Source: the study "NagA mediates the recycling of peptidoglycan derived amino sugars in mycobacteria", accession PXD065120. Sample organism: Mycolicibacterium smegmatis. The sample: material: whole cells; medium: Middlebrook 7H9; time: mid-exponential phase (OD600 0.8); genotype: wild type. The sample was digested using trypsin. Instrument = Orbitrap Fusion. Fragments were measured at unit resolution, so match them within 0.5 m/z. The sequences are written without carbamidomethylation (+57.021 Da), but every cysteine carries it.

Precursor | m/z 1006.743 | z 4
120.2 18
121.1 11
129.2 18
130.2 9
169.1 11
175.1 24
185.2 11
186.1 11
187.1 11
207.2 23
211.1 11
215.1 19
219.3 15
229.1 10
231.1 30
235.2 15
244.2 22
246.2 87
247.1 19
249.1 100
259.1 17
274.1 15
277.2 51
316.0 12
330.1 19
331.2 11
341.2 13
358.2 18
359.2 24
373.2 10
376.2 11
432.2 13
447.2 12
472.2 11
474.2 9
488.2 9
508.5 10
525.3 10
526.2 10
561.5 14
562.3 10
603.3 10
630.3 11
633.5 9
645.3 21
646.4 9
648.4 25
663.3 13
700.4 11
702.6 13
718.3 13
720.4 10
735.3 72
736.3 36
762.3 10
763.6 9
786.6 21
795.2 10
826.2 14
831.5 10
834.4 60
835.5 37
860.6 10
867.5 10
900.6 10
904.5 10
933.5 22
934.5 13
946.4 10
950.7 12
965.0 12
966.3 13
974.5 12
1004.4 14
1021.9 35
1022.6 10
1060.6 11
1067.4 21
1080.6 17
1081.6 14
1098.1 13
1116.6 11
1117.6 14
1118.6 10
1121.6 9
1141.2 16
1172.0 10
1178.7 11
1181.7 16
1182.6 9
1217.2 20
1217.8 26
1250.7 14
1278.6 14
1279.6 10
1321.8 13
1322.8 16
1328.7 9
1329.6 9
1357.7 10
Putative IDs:
1. EFVDDGAIDPDHASPLLVSVFLDKDFTFVVSSEADAR [99%]
Modifications: none; Matched intensity: 50%; Bond coverage: 19 of 36; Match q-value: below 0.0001; Source protein: Fatty acid synthase (MSMEI_4637, I7GCU8); Species: Mycolicibacterium smegmatis; Measured neutral mass: 4022.943 Da
Fragment ions:
* 120.2 = imm(F)
* 175.1 = y1
* 246.2 = y2
* 249.1 = a2
* 259.1 = b2-H2O
* 277.2 = b2
* 358.2 = b3-H2O
* 376.2 = b3
* 432.2 = y4
* 561.5 = y5
* 630.3 = y6-H2O
* 645.3 = b6-H2O
* 646.4 = b6-H2O M+1
* 648.4 = y6
* 663.3 = b6
* 718.3 = y7-NH3
* 735.3 = y7
* 736.3 = y7 M+1
* 786.6 = y14^2+
* 834.4 = y8
* 835.5 = y8 M+1
* 933.5 = y9
* 934.5 = y9 M+1
* 1021.9 = y28^3+
* 1067.4 = y19^2+
* 1080.6 = y10
* 1081.6 = y10 M+1
* 1116.6 = y20^2+
* 1181.7 = y11
* 1182.6 = y11 M+1
* 1321.8 = y24^2+
* 1328.7 = y12
* 1329.6 = y12 M+1